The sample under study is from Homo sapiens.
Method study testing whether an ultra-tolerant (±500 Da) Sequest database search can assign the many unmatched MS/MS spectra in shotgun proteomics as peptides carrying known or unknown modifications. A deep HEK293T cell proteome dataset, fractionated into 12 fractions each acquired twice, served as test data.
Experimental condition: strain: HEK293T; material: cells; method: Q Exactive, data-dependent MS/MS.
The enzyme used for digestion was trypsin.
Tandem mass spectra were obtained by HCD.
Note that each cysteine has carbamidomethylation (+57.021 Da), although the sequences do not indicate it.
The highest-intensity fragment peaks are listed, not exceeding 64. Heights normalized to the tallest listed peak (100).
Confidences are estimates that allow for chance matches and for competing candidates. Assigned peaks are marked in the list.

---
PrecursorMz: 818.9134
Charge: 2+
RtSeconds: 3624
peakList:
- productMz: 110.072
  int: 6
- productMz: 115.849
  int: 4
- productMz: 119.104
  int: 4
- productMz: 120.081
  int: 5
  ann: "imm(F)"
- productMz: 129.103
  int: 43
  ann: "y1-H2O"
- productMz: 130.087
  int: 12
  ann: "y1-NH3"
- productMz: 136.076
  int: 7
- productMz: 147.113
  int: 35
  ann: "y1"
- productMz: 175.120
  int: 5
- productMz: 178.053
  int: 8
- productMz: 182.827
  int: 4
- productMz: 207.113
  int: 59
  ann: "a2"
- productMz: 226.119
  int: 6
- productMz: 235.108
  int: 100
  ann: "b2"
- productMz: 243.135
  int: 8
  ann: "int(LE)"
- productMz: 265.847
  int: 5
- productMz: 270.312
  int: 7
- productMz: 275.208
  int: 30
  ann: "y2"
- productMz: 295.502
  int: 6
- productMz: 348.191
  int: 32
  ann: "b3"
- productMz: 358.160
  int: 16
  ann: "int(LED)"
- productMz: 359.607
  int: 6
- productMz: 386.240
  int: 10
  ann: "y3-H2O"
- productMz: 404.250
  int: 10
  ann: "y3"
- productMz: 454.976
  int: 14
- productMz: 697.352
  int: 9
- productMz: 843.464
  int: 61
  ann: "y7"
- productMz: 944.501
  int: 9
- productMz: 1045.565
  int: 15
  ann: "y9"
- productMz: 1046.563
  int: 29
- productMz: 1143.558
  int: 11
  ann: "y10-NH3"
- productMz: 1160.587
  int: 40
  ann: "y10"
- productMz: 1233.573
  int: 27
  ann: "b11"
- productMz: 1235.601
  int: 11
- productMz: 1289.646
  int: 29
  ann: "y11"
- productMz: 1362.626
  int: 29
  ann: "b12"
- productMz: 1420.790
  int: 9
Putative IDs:
1) SFLEDTTPARDEKK - 99%
Chemical formula: C70H113N19O26
Error: +1.1 ppm
Protein match: Rab-like protein 6 (RABL6, Q3YEC7)
Protein's organism: Homo sapiens
Neutral mass: 1635.812 Da
Order not fixed by the main ion series: S1-F2, P8-D11